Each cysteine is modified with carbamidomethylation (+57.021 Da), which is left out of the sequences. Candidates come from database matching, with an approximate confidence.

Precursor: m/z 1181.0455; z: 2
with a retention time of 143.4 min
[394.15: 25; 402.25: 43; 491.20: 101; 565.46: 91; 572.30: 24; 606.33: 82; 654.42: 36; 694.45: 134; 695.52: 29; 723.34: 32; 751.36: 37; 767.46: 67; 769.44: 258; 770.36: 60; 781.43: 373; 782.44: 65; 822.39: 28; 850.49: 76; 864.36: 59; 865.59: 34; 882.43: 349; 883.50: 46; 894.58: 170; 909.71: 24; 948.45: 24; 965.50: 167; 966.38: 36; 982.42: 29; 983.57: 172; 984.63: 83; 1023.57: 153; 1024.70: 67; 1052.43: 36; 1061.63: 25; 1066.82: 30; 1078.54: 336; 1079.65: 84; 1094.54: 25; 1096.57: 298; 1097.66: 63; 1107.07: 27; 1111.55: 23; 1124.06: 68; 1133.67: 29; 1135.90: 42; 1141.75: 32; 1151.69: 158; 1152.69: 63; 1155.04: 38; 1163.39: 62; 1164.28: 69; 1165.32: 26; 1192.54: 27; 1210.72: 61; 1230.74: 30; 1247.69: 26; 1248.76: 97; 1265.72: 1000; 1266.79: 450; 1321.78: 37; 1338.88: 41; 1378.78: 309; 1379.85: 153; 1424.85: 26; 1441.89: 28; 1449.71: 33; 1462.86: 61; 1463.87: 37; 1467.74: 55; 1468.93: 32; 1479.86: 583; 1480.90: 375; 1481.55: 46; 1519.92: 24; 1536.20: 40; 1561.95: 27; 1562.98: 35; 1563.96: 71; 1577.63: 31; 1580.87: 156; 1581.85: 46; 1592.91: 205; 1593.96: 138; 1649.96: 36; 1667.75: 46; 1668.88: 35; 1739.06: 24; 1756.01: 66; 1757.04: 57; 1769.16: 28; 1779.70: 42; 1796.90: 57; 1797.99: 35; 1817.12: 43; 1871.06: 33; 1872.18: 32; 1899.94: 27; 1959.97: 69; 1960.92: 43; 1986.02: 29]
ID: DPYDDYLTINQELSEYNLR
ID confidence: firm, 99%
Molecular formula: C104H153N25O38
Theoretical neutral mass: 2360.0808 Da
Error: -1.9 ppm
Intensity explained: 84%
Bonds covered: 14 of 18
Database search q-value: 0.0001
From protein: GTPase Obg (obg, P20964)
Protein positions: 253-271
Protein's organism: Bacillus subtilis
Peak assignments: 402.25 y3, 491.20 b4, 565.46 y4, 606.33 b5, 694.45 y5, 695.52 y5 isotope, 751.36 b6-H2O, 769.44 b6, 770.36 b6 isotope, 781.43 y6, 782.44 y6 isotope, 864.36 b7-H2O, 882.43 b7, 883.50 b7 isotope, 894.58 y7, 965.50 b8-H2O, 966.38 b8-H2O isotope, 983.57 b8, 984.63 b8 isotope, 1023.57 y8, 1024.70 y8 isotope, 1078.54 b9-H2O, 1079.65 b9-H2O isotope, 1096.57 b9, 1097.66 b9 isotope, 1133.67 y9-H2O, 1151.69 y9, 1152.69 y9 isotope, 1192.54 b10-H2O, 1210.72 b10, 1247.69 y10-H2O, 1248.76 y10-NH3, 1265.72 y10, 1266.79 y10 isotope, 1378.78 y11, 1379.85 y11 isotope, 1449.71 b12-H2O, 1462.86 y12-NH3, 1463.87 y12-NH3 isotope, 1467.74 b12, 1468.93 b12 isotope, 1479.86 y12, 1480.90 y12 isotope, 1580.87 b13, 1581.85 b13 isotope, 1592.91 y13, 1593.96 y13 isotope, 1667.75 b14, 1668.88 b14 isotope, 1756.01 y14, 1757.04 y14 isotope, 1796.90 b15, 1797.99 b15 isotope, 1871.06 y15, 1872.18 y15 isotope, 1959.97 b16, 1960.92 b16 isotope, 1986.02 y16

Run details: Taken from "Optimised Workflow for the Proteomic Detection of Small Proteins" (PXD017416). Taxon: Bacillus subtilis subsp. subtilis str. 168. Recorded for this sample: strain: 168 trp+; material: cells; extract: trypsin digest; method: LTQ Orbitrap Elite, CID. Digestion was done with trypsin. Which fragmentation method? CID. Low-resolution MS/MS; allow 0.5 m/z on fragment masses.